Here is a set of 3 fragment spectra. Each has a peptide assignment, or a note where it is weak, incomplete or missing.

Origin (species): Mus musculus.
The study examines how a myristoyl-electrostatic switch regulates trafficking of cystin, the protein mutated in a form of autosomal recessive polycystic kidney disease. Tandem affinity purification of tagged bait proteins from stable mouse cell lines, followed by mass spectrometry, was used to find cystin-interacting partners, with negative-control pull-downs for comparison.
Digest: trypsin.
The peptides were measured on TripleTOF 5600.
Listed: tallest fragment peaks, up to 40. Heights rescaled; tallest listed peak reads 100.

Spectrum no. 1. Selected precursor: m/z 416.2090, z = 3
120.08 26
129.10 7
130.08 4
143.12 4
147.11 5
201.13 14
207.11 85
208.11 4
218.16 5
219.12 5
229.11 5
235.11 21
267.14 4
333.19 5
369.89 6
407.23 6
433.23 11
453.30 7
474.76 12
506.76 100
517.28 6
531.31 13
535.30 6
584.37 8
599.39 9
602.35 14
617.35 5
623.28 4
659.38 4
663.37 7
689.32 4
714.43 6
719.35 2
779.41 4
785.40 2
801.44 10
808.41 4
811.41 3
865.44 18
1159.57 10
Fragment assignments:
147.11  y1
407.23  y3
535.30  y4
663.37  y5
865.44  y7
433.23  y7^2
506.76  y8^2
1159.57  y9
235.11  b2
517.28  y4-H2O
474.76  y8-CH4SO^2
207.11  a2
Candidates, best first:
- SFFSDKQM[+15.9949]IK: 0.99
Mods: oxidation on M8
Theoretical neutral mass: 1245.6064 Da
Error: -1.0 ppm
Matched intensity: 61%
Species: Mus musculus

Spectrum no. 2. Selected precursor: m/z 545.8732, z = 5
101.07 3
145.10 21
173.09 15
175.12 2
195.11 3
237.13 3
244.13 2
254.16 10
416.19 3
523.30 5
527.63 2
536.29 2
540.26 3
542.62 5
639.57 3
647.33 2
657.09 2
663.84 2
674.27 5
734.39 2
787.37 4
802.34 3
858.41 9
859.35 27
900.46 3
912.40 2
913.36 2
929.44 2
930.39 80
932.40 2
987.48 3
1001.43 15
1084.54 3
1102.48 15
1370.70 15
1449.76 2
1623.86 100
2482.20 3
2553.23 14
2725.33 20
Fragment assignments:
175.12  y1
647.33  y5
1370.70  y13
1623.86  y15
1084.54  y20^2
2482.20  y23
2553.23  y24
173.09  b2
244.13  b3
1102.48  b11
900.46  y8-NH3
987.48  y9-NH3
145.10  a2
254.16  int PR
416.19  int SGRD
523.30  int PRPAT
101.07  imm(Q)
Candidates, best first:
- TAAGQEESGRDPRPATPSGGREETLR: 0.90
Mods: none
Theoretical neutral mass: 2724.3175 Da
Error: +4.4 ppm
Matched intensity: 52%
Species: Mus musculus

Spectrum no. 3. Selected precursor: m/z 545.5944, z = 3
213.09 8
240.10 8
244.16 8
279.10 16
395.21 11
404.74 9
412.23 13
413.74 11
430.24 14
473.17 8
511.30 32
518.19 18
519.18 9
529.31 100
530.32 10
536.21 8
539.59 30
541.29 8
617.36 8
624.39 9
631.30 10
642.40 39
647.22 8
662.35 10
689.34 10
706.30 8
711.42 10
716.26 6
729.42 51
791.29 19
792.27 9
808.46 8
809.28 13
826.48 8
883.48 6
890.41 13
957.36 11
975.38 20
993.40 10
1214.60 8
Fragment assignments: no assignments
Candidates, best first: unknown